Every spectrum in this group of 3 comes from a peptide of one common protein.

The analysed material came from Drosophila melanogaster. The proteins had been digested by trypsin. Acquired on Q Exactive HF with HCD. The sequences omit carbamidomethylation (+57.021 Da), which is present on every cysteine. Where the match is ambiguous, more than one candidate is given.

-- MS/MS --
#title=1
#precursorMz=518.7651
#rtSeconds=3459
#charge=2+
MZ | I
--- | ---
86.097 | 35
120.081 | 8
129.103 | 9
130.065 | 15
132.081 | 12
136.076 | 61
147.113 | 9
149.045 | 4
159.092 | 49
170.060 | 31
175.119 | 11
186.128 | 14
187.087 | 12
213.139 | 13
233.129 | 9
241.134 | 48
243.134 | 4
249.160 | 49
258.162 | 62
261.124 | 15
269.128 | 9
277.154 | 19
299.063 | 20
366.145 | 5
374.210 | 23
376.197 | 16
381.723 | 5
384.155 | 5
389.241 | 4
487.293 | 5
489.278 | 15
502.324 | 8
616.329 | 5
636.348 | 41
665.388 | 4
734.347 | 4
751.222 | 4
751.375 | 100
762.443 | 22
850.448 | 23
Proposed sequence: WVDFLSNR
Estimated probability: 99%
Assigned peaks: 86.097 [imm L/I] | 120.081 [imm F] | 159.092 [imm W] | 175.119 [y1] | 258.162 [a2] | 376.197 [y3] | 489.278 [y4] | 636.348 [y5] | 734.347 [y6-NH3] | 751.375 [y6] | 850.448 [y7]

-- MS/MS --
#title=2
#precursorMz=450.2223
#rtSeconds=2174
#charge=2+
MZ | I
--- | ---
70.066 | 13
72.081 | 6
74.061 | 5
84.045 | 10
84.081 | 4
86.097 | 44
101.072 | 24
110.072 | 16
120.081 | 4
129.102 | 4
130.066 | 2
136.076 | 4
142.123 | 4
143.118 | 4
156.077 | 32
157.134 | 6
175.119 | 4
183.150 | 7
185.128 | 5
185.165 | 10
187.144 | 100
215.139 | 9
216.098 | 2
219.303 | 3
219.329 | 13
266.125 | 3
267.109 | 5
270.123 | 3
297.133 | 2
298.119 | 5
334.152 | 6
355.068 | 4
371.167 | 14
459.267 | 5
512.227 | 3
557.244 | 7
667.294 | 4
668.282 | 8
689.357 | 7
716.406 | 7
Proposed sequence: TIQWSQH
Estimated probability: 95%
Assigned peaks: 74.061 [a1] | 84.045 [imm Q-NH3] | 86.097 [imm L/I] | 101.072 [imm Q] | 110.072 [imm H] | 156.077 [y1] | 187.144 [a2] | 215.139 [b2] | 216.098 [SQ internal] | 266.125 [y2-H2O] | 267.109 [y2-NH3] | 270.123 [y4-H2O++] | 334.152 [y5-H2O++] | 371.167 [y3] | 557.244 [y4] | 667.294 [y5-H2O] | 668.282 [y5-NH3]

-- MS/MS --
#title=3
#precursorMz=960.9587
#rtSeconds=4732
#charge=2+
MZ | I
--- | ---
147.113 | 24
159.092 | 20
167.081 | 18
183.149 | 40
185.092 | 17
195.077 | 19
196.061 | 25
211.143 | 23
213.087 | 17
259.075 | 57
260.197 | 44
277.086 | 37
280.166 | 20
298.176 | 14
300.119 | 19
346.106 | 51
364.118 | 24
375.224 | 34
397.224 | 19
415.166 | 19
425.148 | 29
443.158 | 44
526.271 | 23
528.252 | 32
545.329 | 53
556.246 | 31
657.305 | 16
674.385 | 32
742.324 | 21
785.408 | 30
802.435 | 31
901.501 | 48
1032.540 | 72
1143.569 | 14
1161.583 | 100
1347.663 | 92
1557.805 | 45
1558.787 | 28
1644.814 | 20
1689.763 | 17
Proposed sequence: EM[+15.9949]SPLWEMVQEGIDLK
Estimated probability: 99%
Assigned peaks: 147.113 [y1] | 159.092 [imm W] | 167.081 [SP-H2O internal] | 183.149 [PL-CO internal] | 185.092 [SP internal] | 211.143 [PL internal] | 213.087 [b2-CH4SO] | 259.075 [b2-H2O] | 260.197 [y2] | 277.086 [b2] | 280.166 [SPL-H2O internal] | 298.176 [SPL internal] | 300.119 [b3-CH4SO] | 346.106 [b3-H2O] | 364.118 [b3] | 375.224 [y3] | 397.224 [PLW internal] | 443.158 [b4-H2O] | 545.329 [y5] | 556.246 [b5-H2O] | 657.305 [PLWEM internal] | 742.324 [b6-H2O] | 785.408 [y7-NH3] | 802.435 [y7] | 901.501 [y8] | 1032.540 [y9] | 1143.569 [y10-H2O] | 1161.583 [y10] | 1347.663 [y11] | 1557.805 [y13]

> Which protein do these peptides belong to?
Cysteine desulfurase, mitochondrial (Nfs1, Q9VKD3).

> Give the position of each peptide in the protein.
WVDFLSNR (326-333), EMSPLWEMVQEGIDLK (440-455), TIQWSQH (456-462).

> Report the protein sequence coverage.
Out of 462 residues, 31; that is 7%.